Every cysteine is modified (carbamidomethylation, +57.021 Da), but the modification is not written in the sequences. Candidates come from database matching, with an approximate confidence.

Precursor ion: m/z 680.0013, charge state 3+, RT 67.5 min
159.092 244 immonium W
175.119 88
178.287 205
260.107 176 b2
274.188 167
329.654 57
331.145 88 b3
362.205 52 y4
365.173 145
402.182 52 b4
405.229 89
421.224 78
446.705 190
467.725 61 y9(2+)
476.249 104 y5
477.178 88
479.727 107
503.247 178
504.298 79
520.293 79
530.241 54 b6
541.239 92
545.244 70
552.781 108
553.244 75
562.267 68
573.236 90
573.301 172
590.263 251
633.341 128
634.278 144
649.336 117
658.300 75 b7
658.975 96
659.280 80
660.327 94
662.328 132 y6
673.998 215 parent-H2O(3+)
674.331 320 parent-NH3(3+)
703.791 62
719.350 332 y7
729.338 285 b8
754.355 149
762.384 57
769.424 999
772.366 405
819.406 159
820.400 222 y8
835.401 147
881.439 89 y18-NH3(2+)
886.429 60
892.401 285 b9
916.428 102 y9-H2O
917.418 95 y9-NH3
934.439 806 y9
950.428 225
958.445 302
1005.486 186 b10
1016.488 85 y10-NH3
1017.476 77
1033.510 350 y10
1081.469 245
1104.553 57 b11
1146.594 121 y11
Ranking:
#1 MQAAGAQAYLVNTGWNGTGK | firm, 99%
PTMs: none | Theoretical neutral mass: 2036.9738 Da | Mass error: +4.0 ppm | Matched intensity: 43% | Bonds covered: 14 of 19 | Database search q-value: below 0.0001 | From protein: Phosphoenolpyruvate carboxykinase (ATP) (pckA, Q8X733) | Residues: 429-448 | Organism: Escherichia coli | Measured neutral mass: 2036.982 Da | Residues whose order the peaks leave open: M1-Q2, G5-A6, G17-K20
Looks chimeric with: AGHEYTLWMDGEEVM(+15.99)VR, charge 3, m/z 680.31; its peaks: y1 175.12; y2 274.19; y3 421.22; y4 520.29; y5 649.34; b6 659.28; b7 772.37; y7 835.40; y8 950.43; b8 958.45; y9 1081.47

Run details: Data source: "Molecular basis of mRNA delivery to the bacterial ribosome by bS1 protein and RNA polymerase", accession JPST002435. Origin (species): Escherichia coli. The sample: fraction: peptide SEC fraction 10. Digestion of the proteins employed trypsin. Spectra were acquired by HCD fragmentation; the instrument was Orbitrap Fusion Lumos.